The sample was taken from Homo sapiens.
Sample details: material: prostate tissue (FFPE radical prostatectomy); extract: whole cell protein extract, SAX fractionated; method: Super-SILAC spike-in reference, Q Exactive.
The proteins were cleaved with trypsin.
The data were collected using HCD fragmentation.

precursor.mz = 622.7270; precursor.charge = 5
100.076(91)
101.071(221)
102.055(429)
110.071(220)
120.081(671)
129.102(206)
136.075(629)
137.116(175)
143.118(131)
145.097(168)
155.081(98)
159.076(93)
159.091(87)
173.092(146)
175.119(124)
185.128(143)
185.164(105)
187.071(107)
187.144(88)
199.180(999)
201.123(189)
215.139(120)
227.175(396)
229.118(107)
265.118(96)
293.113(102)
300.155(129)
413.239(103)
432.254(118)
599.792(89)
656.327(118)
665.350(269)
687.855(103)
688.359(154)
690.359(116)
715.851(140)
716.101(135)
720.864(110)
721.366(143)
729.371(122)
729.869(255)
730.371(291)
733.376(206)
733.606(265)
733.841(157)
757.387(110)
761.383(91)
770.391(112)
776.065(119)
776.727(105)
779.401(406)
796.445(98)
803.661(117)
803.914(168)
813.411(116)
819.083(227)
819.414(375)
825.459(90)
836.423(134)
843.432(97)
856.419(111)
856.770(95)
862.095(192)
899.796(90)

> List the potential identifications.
{"IIADLEEEQRNLQVEYEQLKDQHLR": 0.99}

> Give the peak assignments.
immonium Q 101.071; immonium E 102.055; immonium H 110.071; immonium Y 136.075; internal AD-CO 159.076; y(1) 175.119; internal IA 185.128; internal AD 187.071; a(2) 199.180; internal DL-CO 201.123; b(2) 227.175; internal DL 229.118; internal EY-CO 265.118; internal EY 293.113; internal IAD 300.155; b(4) 413.239; b(11)++ 656.327; y(10)++ 665.350; y(16)+++ 690.359; y(11)-H2O++ 720.864; y(11)-H2O++ iso1 721.366; y(11)++ 729.869; y(11)++ iso1 730.371; y(12)-H2O++ 770.391; y(18)+++ 776.065; y(12)++ 779.401; y(6) 796.445; y(19)+++ 819.083; y(19)+++ iso1 819.414; y(13)++ 843.432; y(20)+++ 862.095; y(21)+++ 899.796

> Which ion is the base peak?
The m/z 199.180 peak is a(2), meaning the first 2 residues (II), charge 1+, minus CO.